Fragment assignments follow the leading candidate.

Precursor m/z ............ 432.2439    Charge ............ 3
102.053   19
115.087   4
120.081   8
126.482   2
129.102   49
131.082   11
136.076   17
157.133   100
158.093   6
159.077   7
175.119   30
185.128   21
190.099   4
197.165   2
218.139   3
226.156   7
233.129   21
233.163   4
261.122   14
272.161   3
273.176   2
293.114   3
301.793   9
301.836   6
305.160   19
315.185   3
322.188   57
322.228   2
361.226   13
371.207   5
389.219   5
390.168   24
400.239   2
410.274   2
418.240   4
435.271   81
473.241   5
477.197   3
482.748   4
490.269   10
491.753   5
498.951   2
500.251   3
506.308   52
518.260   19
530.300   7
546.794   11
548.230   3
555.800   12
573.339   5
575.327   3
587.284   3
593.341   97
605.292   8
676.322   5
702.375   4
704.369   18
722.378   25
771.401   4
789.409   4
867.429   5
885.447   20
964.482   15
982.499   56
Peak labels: 175.119 = y1+ +R; 322.188 = y2+ +F; 435.271 = y3+ +L; 218.139 = y3++; 506.308 = y4+ +A; 593.341 = y5+ +S; 722.378 = y6+ +E; 885.447 = y7+ +Y; 982.499 = y8+ +P; 491.753 = y8++; 555.800 = y9++ +K; 185.128 = b2+ +AI; 410.274 = b4+ +KP; 573.339 = b5+ +Y; 702.375 = b6+ +E; 789.409 = b7+ +S; 158.093 = y1-NH3+; 305.160 = y2-NH3+; 575.327 = y5-H2O+; 704.369 = y6-H2O+; 867.429 = y7-H2O+; 964.482 = y8-H2O+; 482.748 = y8-H2O++; 546.794 = y9-H2O++; 771.401 = b7-H2O+; 157.133 = a2+; 131.082 = internal-SA-CO; 159.077 = internal-SA; 226.156 = internal-KP; 233.129 = internal-PY-CO; 261.122 = internal-PY; 272.161 = internal-SAL; 293.114 = internal-YE; 389.219 = internal-KPY; 390.168 = internal-PYE; 477.197 = internal-PYES; 518.260 = internal-KPYE; 120.081 = imm(F); 136.076 = imm(Y)
Best match: AIKPYESALFR, confident
Modifications: none
Calculated mass: 1293.7081 Da
Precursor error: +1.3 ppm
Share of listed intensity explained: 82%
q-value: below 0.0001
Stretches of unproven order: A1-I2

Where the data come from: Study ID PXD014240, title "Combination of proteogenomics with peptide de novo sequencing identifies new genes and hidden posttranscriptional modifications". Origin (species): Sordaria macrospora. Experimental condition: strain: R19027 (wild type); genotype: wild type; genome: PRJNA391581; material: mycelium; time: 7 days; medium: BMM liquid medium; method: trypsin digestion, pH 8. Protease for the digest: trypsin.